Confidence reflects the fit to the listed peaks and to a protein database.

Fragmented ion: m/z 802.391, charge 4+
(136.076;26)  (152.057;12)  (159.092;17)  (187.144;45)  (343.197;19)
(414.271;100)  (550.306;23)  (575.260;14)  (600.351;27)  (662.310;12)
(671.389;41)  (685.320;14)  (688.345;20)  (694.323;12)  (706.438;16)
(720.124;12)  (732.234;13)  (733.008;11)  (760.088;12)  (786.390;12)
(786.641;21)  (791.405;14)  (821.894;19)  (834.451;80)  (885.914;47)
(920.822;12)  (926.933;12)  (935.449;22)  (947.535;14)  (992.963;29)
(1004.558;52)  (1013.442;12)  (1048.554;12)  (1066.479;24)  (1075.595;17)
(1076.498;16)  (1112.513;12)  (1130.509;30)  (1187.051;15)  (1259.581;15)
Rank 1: M(+15.99)KNNAIVGNIGHFDNEVDM(+15.99)AGLYAWPGIK, probability 0.90
PTMs: oxidation on M1 and oxidation on M19; Share of listed intensity explained: 69%; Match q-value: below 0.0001; Residues whose order the peaks leave open: M1-A5, V7-E16, P26-K29
Fragment matches:
414.271	y4
834.451	y7
1004.558	y9
885.914	b16^2
671.389	y6
1130.509	b21^2
992.963	b18^2
600.351	y5
136.076	imm. Y
1066.479	b19^2
935.449	b17^2
786.641	p-CH4SO^4 13C
688.345	b6
1075.595	y10
159.092	imm. W
1187.051	b22^2
1259.581	b23-H2O^2
947.535	y8
575.260	b5
662.310	b18^3
926.933	b17-NH3^2
786.390	p-CH4SO^4

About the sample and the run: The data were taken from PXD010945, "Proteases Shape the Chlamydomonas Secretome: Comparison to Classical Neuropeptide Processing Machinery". Taxon: Chlamydomonas reinhardtii. The sample: material: soluble secretome of mating gametes; extract: SDS-PAGE gel slice, tryptic digest. The digestion used trypsin. Data were collected on Orbitrap Fusion.